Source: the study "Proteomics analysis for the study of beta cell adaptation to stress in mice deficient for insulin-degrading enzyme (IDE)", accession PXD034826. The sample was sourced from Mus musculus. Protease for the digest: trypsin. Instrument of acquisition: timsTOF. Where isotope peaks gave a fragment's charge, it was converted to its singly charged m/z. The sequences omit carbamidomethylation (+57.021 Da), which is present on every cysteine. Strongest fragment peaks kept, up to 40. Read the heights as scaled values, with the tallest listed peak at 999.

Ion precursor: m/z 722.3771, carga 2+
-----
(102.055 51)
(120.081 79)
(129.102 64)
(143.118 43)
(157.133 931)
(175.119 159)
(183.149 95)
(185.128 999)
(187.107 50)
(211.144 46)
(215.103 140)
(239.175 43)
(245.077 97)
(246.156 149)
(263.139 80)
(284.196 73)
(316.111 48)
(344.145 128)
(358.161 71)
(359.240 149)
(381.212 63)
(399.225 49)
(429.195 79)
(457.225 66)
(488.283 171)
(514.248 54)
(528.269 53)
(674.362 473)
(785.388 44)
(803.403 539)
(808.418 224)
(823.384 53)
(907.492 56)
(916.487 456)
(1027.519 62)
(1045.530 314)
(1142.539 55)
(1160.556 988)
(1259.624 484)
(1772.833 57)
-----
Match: ALVDELEWEIAR (99%)
Modifications: none | Calculated monoisotopic mass: 1442.7405 Da | Mass error: -0.6 ppm | Share of listed intensity explained: 86% | Cleavages seen: 10 of 11 | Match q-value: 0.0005 | From protein: Protein canopy homolog 2 (Cnpy2, Q9QXT0) | Protein positions: 33-44 | Organism: Mus musculus | Residues whose order the peaks leave open: A1-L2
Peak labels: {"y1": 175.119, "y2": 246.156, "y3": 359.240, "y4": 488.283, "y5": 674.362, "y6": 803.403, "y7": 916.487, "y8": 1045.530, "y9": 1160.556, "y10": 1259.624, "b2": 185.128, "b3": 284.196, "b4": 399.225, "b5": 528.269, "y6-H2O": 785.388, "y8-H2O": 1027.519, "y9-H2O": 1142.539, "b4-H2O": 381.212, "a2": 157.133, "internal VD-CO": 187.107, "internal VD": 215.103, "internal DE": 245.077, "internal VDE": 344.145, "internal DEL": 358.161, "immonium E": 102.055}